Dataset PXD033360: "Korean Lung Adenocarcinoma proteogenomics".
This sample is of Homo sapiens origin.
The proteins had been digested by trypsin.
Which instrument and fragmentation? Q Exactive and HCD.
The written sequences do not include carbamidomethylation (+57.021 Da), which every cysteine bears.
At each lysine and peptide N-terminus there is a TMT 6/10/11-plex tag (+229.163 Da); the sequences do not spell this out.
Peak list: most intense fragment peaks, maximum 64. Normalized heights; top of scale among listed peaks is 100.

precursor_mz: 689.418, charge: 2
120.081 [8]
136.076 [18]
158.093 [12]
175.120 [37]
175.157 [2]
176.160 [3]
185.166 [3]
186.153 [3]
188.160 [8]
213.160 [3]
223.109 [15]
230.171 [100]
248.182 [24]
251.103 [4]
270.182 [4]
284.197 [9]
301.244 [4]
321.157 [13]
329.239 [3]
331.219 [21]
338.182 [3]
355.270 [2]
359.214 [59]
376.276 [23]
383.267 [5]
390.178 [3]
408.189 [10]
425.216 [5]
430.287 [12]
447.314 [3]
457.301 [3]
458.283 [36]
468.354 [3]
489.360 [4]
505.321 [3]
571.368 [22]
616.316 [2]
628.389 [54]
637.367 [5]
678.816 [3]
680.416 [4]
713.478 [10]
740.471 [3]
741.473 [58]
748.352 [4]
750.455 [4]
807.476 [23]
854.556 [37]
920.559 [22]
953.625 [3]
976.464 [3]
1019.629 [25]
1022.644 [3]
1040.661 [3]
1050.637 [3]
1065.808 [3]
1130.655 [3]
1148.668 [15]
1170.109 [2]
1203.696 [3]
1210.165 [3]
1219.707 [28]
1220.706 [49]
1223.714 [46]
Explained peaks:
175.12 y1
338.18 y2
425.22 y3
637.37 y5
750.46 y6
807.48 y7
920.56 y8
1019.63 y9
359.21 b1
458.28 b2
571.37 b3
628.39 b4
741.47 b5
854.56 b6
953.63 b7
1040.66 b8
158.09 y1-NH3
321.16 y2-NH3
408.19 y3-NH3
1022.64 b8-H2O
331.22 a1
430.29 a2
713.48 a5
680.42 p-H2O 2+
185.17 internal-VL-CO
213.16 internal-VL
223.11 internal-SY-CO
251.10 internal-SY
270.18 internal-VLG
284.20 internal-LGI
383.27 internal-VLGI
136.08 Y immonium
230.17 whole tag
Possible identities:
1) EVLGILVSYR (prob. 99%)
Modified residues: only the fixed ones; Formula: C61[13C]4H109N14[15N]O17; Explained intensity: 70%; Bonds covered: 9 of 9; Order not fixed by the main ion series: none